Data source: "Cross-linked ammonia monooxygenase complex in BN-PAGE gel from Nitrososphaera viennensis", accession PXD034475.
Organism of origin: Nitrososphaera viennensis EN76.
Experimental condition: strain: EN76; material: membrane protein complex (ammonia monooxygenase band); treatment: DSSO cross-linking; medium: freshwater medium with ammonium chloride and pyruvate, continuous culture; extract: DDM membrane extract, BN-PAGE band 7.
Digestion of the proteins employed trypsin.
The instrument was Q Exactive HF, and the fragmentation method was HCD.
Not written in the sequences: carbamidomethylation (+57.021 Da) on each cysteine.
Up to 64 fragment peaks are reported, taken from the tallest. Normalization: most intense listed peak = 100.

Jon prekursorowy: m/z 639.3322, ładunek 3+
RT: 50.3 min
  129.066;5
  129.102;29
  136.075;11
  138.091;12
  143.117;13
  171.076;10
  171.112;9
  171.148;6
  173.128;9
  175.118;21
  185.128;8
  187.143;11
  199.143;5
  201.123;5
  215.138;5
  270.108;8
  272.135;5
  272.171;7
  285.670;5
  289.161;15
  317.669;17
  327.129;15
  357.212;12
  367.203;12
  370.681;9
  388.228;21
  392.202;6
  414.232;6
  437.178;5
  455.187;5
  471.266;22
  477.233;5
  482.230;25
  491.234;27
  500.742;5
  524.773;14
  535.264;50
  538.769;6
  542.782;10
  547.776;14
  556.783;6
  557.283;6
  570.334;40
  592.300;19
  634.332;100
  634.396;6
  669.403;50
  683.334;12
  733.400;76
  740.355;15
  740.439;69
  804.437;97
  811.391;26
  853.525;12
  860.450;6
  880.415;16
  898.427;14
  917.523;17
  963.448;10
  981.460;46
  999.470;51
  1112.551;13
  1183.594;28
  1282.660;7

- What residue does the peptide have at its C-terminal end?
  Arginine [R].

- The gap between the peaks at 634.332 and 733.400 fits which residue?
  The gap is 99.068, which matches valine (V), residue mass 99.068.

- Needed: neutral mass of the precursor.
  Subtract 1.00728 from the m/z and multiply the result by 3: 1914.975 Da.

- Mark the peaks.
  y5 = 634.332, y7 = 804.437, y6 = 733.400, y7-CH4SO = 740.439, b11 = 999.470, y4 = 535.264, y6-CH4SO = 669.403, b11-H2O = 981.460, y5-CH4SO = 570.334, b13 = 1183.594, b11-H2O++ = 491.234, b9 = 811.391, y4-CH4SO = 471.266, y1 = 175.118, y3 = 388.228, b13++ = 592.300, y8 = 917.523, y5++ = 317.669, b10-H2O = 880.415, b8 = 740.355, y2 = 289.161, int GPGD = 327.129, b10 = 898.427, b12-H2O++ = 547.776, int AV-CO = 143.117, b12 = 1112.551, b7 = 683.334, y8-CH4SO = 853.525, y6++ = 367.203, b3 = 357.212, int TL-CO = 187.143, int AV = 171.112, b8++ = 370.681, int LA = 185.128, int PGD = 270.108, b14 = 1282.660, b12++ M+1 = 557.283, b4 = 414.232, b12++ = 556.783, int VV-CO = 171.148, y2-NH3 = 272.135, int VV = 199.143, y5-CH4SO++ = 285.670, int GA = 129.066, int TL = 215.138

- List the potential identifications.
  KEVGPGDGASTLAVVM[Oxidation]VNR
How sure: very strong, 99%
Alternative assignments: n/a

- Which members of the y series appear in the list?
  y1, y2, y3, y4, y5, y6, y7 and y8.

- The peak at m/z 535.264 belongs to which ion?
  The m/z 535.264 peak is y4, meaning the last 4 residues (MVNR), charge 1+.

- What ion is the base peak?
  Peak m/z 634.332 -> y5: the last 5 residues (VMVNR), charge 1+.